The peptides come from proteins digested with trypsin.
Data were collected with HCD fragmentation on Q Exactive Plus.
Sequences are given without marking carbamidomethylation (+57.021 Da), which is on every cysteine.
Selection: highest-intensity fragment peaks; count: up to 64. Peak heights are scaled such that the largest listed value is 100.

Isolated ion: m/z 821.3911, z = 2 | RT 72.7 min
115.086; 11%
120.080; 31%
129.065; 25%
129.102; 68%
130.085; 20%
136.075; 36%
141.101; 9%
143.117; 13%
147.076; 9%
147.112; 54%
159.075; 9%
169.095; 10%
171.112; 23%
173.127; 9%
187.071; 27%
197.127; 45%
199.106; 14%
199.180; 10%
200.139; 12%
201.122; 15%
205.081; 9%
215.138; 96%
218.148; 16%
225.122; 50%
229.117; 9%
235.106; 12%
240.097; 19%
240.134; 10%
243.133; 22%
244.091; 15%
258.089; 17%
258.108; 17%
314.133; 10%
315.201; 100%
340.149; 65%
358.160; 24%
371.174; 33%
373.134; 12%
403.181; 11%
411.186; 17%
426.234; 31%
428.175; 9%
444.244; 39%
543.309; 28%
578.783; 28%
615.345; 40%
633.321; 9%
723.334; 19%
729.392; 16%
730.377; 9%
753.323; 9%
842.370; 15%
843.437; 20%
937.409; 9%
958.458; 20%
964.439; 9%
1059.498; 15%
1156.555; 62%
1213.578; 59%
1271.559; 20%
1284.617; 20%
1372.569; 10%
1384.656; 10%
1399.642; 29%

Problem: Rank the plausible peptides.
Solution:
- EIDAGPTN[Deamidated]NWVEPAK, fairly high, 95%
- EIDAGPTNN[Deamidated]WVEPAK, very low, 5%

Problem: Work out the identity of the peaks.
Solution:
m/z 147.112: y1
m/z 218.148: y2
m/z 315.201: y3
m/z 444.244: y4
m/z 543.309: y5
m/z 729.392: y6
m/z 843.437: y7
m/z 958.458: y8
m/z 1059.498: y9
m/z 1156.555: y10
m/z 578.783: y10 2+
m/z 1213.578: y11
m/z 1284.617: y12
m/z 1399.642: y13
m/z 243.133: b2
m/z 358.160: b3
m/z 129.102: y1-H2O
m/z 130.085: y1-NH3
m/z 200.139: y2-H2O
m/z 201.122: y2-NH3
m/z 426.234: y4-H2O
m/z 225.122: b2-H2O
m/z 340.149: b3-H2O
m/z 411.186: b4-H2O
m/z 215.138: a2
m/z 129.065: AG internal
m/z 141.101: PA-CO internal
m/z 159.075: DA-CO internal
m/z 169.095: PA internal
m/z 171.112: PT-CO internal
m/z 187.071: DA internal
m/z 199.106: PT internal
m/z 229.117: ID internal
m/z 244.091: DAG internal
m/z 314.133: PTN[Deamidated] internal
m/z 428.175: PTN[Deamidated]N internal

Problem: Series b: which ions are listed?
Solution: b2 and b3.

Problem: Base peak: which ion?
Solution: The identity of the m/z 315.201 peak is y3: the last 3 residues (PAK), charge 1+.